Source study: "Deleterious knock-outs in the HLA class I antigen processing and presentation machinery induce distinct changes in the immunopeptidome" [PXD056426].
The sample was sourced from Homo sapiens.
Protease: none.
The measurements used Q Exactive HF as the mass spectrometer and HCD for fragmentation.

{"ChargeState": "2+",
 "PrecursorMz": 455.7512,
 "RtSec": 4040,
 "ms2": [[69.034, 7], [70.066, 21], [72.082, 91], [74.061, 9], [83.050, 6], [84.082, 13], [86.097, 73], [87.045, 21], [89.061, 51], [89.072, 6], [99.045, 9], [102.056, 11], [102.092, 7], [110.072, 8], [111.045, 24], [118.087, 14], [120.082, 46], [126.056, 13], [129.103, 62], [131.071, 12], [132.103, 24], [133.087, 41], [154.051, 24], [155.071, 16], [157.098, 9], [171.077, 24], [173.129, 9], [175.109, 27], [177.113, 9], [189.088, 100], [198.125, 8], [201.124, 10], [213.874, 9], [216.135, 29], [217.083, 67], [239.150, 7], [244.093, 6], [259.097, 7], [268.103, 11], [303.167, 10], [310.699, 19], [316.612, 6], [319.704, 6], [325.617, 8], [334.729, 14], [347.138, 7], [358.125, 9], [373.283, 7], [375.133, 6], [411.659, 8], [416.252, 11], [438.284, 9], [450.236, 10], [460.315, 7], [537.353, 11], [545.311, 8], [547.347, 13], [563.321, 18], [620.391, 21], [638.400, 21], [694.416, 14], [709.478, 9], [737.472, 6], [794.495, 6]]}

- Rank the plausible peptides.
  SEFSSKLL, 0.99

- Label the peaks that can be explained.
  84.082: imm. K-NH3
86.097: imm. L/I
102.056: imm. E
120.082: imm. F
132.103: y(1)
189.088: a(2)
217.083: b(2)
303.167: int. SSK
373.283: y(3)
416.252: int. SSKL
450.236: int. FSSK
460.315: y(4)
547.347: y(5)
694.416: y(6)

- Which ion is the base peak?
  The signal at m/z 189.088 is annotated a(2): the first 2 residues (SE), charge 1+, minus CO.

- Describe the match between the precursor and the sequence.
  Theoretical m/z 455.7477; mass error +7.8 ppm.

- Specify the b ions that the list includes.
  b2.

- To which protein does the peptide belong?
  Cohesin subunit SA-1 (STAG1, Q8WVM7), residues 1008 to 1015 (not unique: other genes encoding it, 1).